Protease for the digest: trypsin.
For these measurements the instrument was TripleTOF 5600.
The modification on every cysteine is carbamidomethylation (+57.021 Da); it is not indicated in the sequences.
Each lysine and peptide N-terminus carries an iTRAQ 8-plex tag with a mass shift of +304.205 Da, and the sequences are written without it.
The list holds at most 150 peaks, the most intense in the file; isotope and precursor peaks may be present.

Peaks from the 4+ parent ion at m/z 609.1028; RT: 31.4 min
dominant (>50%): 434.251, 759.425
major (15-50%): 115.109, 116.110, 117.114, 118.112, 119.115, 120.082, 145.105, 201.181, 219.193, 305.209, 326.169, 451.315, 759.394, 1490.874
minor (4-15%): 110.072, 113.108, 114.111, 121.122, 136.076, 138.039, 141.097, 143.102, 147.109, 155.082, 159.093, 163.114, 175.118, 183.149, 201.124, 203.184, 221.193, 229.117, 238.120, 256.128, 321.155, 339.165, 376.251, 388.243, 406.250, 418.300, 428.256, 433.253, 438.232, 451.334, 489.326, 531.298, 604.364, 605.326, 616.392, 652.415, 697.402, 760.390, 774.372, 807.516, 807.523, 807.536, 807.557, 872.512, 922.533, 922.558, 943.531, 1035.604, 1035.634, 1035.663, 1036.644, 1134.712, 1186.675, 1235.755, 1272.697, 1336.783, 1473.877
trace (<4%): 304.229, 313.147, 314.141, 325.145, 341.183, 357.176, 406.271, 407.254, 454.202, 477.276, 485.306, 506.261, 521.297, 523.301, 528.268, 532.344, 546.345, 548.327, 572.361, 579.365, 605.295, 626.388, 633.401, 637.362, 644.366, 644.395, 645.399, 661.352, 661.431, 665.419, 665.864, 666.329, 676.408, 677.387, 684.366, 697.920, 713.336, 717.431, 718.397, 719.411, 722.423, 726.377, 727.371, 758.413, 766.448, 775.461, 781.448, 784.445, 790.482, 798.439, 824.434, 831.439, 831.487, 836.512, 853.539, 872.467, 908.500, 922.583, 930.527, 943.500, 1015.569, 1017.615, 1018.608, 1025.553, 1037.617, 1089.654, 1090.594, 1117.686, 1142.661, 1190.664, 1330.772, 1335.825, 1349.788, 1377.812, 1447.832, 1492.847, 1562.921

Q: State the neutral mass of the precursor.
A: First m/z − 1.00728, then × 4: 2432.382 Da.

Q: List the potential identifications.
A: EPLDIAPGTTVIDSLKR [high, 99%]

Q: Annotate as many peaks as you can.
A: tag reporter at 113.108, tag reporter at 114.111, tag reporter at 115.109, tag reporter at 116.110, tag reporter at 117.114, tag reporter at 118.112, tag reporter at 119.115, tag reporter at 121.122, y(1) at 175.118, PGT internal at 256.128, whole tag at 305.209, PLD internal at 326.169, PGTT internal at 357.176, b(1) at 434.251, b(2) at 531.298, a(3) at 616.392, b(3)-H2O at 626.388, b(3) at 644.395, y(10)++ at 697.402, b(4) at 759.425, y(12)++ at 781.448, y(4) at 807.536, b(5) at 872.512, y(5) at 922.558, b(6) at 943.531, y(6)-H2O at 1017.615, y(6) at 1035.634, y(6) isotope at 1036.644, y(7)-NH3 at 1117.686, y(7) at 1134.712, y(8) at 1235.755, y(9) at 1336.783, y(11)-NH3 at 1473.877, y(11) at 1490.874

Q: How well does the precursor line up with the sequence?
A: That is an error of -11.5 ppm, since the calculated m/z is 609.1098.

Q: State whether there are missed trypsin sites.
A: 1, located after K16.

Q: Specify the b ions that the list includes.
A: b1, b2, b3, b4, b5 and b6.

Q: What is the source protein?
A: phosphoribosylformylglycinamidine synthase (Ahy_A08g040231, A0A445BYL8), residues 772 to 788; number of other genes with the same peptide: 1.